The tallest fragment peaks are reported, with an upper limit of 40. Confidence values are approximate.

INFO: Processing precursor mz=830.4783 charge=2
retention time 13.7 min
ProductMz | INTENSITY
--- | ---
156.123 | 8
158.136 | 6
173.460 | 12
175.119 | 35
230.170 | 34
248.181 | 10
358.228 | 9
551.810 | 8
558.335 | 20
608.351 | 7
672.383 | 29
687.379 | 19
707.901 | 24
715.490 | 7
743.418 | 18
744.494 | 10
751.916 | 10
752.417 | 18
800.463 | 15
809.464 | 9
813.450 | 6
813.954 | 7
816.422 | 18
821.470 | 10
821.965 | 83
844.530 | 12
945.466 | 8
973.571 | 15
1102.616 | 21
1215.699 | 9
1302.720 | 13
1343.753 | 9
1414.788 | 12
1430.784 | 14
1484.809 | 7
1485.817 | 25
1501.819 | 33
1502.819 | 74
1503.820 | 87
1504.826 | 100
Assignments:
175.119 → y(1) +R
558.335 → y(5)
687.379 → y(6) +E
816.422 → y(7) +E
945.466 → y(8) +E
1302.720 → y(9) +K(+229.16)
358.228 → b(1) +(+229.16)-Q
715.490 → b(2) +K(+229.16)
844.530 → b(3) +E
973.571 → b(4) +E
1102.616 → b(5) +E
551.810 → b(5) 2+
1215.699 → b(6) +L
608.351 → b(6) 2+
1343.753 → b(7) +Q
672.383 → b(7) 2+
1414.788 → b(8) +A
707.901 → b(8) 2+
743.418 → b(9) 2+ +A
821.470 → prec-H2O 2+
821.965 → prec-NH3 2+
230.170 → intact tag
Leading candidate: (+229.16)-QK(+229.16)EEELQAAR
Estimated probability: 99%
PTMs: a TMT 6/10/11-plex tag on the N-terminus and a TMT 6/10/11-plex tag on K2
Elemental formula: C65[13C]8H124N18[15N]2O23
Mass error: +3.8 ppm
Share of listed intensity explained: 48%
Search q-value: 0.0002
Species: Homo sapiens
Stretches of unproven order: none

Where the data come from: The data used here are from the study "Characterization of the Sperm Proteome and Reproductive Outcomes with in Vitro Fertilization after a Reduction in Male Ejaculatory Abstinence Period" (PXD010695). Species sampled: Homo sapiens. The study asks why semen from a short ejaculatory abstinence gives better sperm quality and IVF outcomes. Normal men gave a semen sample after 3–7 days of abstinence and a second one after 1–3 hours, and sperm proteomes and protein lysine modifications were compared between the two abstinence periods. Sample conditions: material: sperm from semen; clinical group: normal. Digested with trypsin. Fragment spectra were generated by HCD and measured on Orbitrap Fusion.